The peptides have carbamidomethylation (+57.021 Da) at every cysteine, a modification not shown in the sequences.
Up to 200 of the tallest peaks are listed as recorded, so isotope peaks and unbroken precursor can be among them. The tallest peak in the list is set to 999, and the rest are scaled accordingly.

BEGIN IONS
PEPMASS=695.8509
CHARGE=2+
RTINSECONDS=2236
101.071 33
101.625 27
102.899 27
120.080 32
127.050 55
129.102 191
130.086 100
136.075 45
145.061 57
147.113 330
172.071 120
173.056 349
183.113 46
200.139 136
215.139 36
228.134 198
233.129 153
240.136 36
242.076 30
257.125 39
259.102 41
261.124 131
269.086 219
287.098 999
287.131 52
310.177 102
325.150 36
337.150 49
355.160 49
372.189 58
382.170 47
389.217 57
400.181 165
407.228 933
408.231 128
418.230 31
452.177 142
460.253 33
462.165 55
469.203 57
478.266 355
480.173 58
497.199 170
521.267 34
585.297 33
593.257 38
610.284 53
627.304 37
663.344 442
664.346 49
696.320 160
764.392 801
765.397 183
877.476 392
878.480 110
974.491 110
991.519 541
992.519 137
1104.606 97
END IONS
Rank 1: DGNLNLTGQAPYK
Probability: 0.99
Runners-up: n/a
Elemental formula: C60H95N17O21 | Share of listed intensity explained: 89% | Backbone bonds with an ion: 10 of 12 | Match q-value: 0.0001 | Precursor neutral mass: 1389.687 Da
Peaks accounted for:
- b3, 287.098
- y3, 407.228
- y7, 764.392
- y9, 991.519
- y6, 663.344
- y8, 877.476
- y4, 478.266
- b2, 173.056
- y1, 147.113
- b3-H2O, 269.086
- internal-NL, 228.134
- y1-H2O, 129.102
- y7 isotope, 765.397
- b5-NH3, 497.199
- b4, 400.181
- internal-PY-CO, 233.129
- y9 isotope, 992.519
- internal-NL-CO, 200.139
- internal-PY, 261.124
- y3 isotope, 408.231
- internal-GN, 172.071
- y8 isotope, 878.480
- y9-NH3, 974.491
- y2, 310.177
- y1-NH3, 130.086
- y10, 1104.606
- a4, 372.189
- a2, 145.061
- y3-H2O, 389.217
- b6-NH3, 610.284
- y6 isotope, 664.346
- b4-H2O, 382.170
- immonium Y, 136.075
- a3, 259.102
- internal-GQA, 257.125
- b6, 627.304
- internal-LT, 215.139
- y4-H2O, 460.253
- immonium Q, 101.071

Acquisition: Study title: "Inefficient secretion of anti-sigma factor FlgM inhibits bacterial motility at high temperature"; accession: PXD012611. Sample species: Escherichia coli. Sample conditions: run type: fraction series; material: cells; pool: peptides of all growth temperatures (37°C and 42°C); extract: high pH reversed-phase peptide fraction. The peptides result from digestion with trypsin. For these measurements the instrument was Q Exactive.